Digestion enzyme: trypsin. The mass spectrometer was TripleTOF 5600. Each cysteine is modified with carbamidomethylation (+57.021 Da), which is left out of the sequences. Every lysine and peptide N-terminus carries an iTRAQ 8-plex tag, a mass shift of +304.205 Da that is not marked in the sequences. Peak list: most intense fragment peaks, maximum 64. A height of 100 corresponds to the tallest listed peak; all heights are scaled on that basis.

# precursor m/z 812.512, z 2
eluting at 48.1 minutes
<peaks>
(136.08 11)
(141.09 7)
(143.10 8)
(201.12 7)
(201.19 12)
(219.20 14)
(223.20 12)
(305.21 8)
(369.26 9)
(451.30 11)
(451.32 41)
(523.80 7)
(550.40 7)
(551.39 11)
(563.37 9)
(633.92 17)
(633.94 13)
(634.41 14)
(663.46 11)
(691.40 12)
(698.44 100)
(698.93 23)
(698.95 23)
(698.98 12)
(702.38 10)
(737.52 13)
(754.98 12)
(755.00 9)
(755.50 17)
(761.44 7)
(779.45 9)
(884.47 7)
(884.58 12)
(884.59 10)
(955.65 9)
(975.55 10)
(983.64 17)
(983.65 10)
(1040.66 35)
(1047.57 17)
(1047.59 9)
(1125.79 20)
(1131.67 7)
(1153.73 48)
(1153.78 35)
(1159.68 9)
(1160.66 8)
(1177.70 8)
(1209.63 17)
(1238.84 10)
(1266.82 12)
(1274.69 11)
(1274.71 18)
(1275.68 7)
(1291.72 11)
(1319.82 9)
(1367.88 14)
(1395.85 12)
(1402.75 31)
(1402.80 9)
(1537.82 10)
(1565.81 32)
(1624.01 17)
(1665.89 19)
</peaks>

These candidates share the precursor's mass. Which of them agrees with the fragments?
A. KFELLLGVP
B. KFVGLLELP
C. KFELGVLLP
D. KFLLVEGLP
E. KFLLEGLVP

KFVGLLELP, candidate B. Number of matched b and y ions: 3 for A, 9 for B, 4 for C, 4 for D and 3 for E.

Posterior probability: 0.98
Identified fragments: b6 2+ at 633.92, b7 2+ at 698.44, b1 at 737.52, b8 2+ at 754.98, b2 at 884.58, a3 at 955.65, b3 at 983.65, b4 at 1040.66, b5 at 1153.78, a6 at 1238.84, b6 at 1266.82